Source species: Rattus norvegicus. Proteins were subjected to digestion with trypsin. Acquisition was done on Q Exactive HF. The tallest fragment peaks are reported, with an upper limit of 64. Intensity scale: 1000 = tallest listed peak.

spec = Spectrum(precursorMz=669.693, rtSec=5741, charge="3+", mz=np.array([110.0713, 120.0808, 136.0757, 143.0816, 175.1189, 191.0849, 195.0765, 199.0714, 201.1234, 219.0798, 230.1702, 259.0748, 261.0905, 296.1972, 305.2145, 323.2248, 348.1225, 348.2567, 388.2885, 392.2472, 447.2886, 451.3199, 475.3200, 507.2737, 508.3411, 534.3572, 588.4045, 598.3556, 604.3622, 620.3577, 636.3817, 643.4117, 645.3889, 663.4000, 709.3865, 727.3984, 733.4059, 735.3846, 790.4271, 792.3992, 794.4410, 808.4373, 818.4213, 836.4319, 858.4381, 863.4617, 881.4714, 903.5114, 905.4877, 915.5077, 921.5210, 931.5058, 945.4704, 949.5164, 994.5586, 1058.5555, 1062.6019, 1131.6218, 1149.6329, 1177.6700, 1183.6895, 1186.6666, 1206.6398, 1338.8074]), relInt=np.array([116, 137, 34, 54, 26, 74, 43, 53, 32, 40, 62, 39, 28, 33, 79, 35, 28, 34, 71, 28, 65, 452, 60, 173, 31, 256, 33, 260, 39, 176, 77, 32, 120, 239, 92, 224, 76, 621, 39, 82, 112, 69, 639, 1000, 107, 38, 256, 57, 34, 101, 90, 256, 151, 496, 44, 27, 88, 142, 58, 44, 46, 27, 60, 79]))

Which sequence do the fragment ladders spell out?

The precursor ion (m/z 669.693, charge 3+) has a neutral mass of 2006.057 Da.

In the y series, reading runs from the C-terminus and begins at water plus a proton (19.018):
y1 451.3199: +432.3021 = K(+304.21)
y2 598.3556: +147.0357 = M(+15.99)
y3 727.3984: +129.0428 = E
y4 858.4381: +131.0397 = M
y5 945.4704: +87.0323 = S
y6 1058.5555: +113.0851 = L/I
Between the last y ion and the whole peptide (MH+): 948.51 = unidentified residues

Start at 1.007 (a proton) and follow the b series from the N-terminus:
b1 392.2472: +391.2399 = S with the terminal +304.21
b2 507.2737: +115.0265 = D
b3 620.3577: +113.0840 = L/I
b4 735.3846: +115.0269 = D
b5 836.4319: +101.0473 = T
b6 949.5164: +113.0845 = L/I
b7 1062.6019: +113.0855 = L/I
b8 1149.6329: +87.0310 = S

For the matched peptide, [TMTpro]-SDLDTLLSMEM[Oxidation]K[TMTpro], the calculated mass is 2006.056 Da. The mass differences alone cannot distinguish L from I.

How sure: 0.99
Fragment ions: 451.3199 [y1]; 598.3556 [y2]; 727.3984 [y3]; 858.4381 [y4]; 945.4704 [y5]; 1058.5555 [y6]; 392.2472 [b1]; 507.2737 [b2]; 620.3577 [b3]; 735.3846 [b4]; 836.4319 [b5]; 949.5164 [b6]; 1062.6019 [b7]; 1149.6329 [b8]; 534.3572 [y2-CH4SO]; 663.4000 [y3-CH4SO]; 709.3865 [y3-H2O]; 794.4410 [y4-CH4SO]; 881.4714 [y5-CH4SO]; 994.5586 [y6-CH4SO]; 818.4213 [b5-H2O]; 931.5058 [b6-H2O]; 1131.6218 [b8-H2O]; 808.4373 [a5]; 921.5210 [a6]; 191.0849 [int(SM-CO)]; 201.1234 [int(LS)]; 219.0798 [int(SM)]; 261.0905 [int(ME)]; 348.1225 [int(SME)]; 305.2145 [tag ion]